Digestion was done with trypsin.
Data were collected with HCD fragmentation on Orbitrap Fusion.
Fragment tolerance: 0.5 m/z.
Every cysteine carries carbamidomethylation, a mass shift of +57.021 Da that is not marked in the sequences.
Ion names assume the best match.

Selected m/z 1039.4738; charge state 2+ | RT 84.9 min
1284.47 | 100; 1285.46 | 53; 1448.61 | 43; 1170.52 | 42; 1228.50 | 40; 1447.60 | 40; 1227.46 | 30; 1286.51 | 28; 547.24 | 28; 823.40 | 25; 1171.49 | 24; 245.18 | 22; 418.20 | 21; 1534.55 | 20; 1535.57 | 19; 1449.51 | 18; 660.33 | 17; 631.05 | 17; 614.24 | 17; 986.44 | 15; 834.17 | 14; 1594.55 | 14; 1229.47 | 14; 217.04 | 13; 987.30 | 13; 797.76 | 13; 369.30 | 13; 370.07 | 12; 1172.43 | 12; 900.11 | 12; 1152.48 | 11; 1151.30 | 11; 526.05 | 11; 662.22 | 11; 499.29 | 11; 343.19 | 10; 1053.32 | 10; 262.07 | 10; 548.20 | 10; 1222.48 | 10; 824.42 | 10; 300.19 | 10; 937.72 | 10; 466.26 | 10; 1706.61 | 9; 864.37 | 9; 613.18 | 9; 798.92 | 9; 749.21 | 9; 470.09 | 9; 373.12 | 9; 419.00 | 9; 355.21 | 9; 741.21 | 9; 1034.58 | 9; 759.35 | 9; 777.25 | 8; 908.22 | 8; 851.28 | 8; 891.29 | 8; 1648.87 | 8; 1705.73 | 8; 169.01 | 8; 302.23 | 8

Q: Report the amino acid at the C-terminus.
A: That is lysine (K).

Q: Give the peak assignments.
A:
| m/z | ion |
|---|---|
| 418.20 | y(4) |
| 547.24 | y(5) +E |
| 660.33 | y(6) +I |
| 823.40 | y(7) +Y |
| 986.44 | y(8) +Y |
| 1170.52 | y(10) +PS |
| 1227.46 | y(11) +G |
| 1284.47 | y(12) +G |
| 1447.60 | y(13) +Y |
| 1534.55 | y(14) +S |
| 1648.87 | y(15) +N |
| 1705.73 | y(16) +G |
| 373.12 | b(3) +DEQ |
| 631.05 | b(6) +GNS |
| 851.28 | b(8) +YG |
| 908.22 | b(9) +G |
| 1152.48 | y(10)-H2O |
| 526.05 | b(5)-H2O |
| 613.18 | b(6)-H2O |
| 777.25 | b(7)-NH3 |
| 834.17 | b(8)-NH3 |
| 891.29 | b(9)-NH3 |
| 217.04 | a(2) |
| 614.24 | y(11)²⁺ or b(6)-NH3 |
| 548.20 | y(5) 13C |
| 824.42 | y(7) 13C |
| 1171.49 | y(10) 13C |
| 1285.46 | y(12) 13C |
| 1448.61 | y(13) 13C |
| 1535.57 | y(14) 13C |
| 1706.61 | y(16) 13C |

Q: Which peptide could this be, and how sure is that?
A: {"DEQGNSYGGPSYYIESALK": "99%"}

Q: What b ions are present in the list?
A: b3, b6, b8 and b9.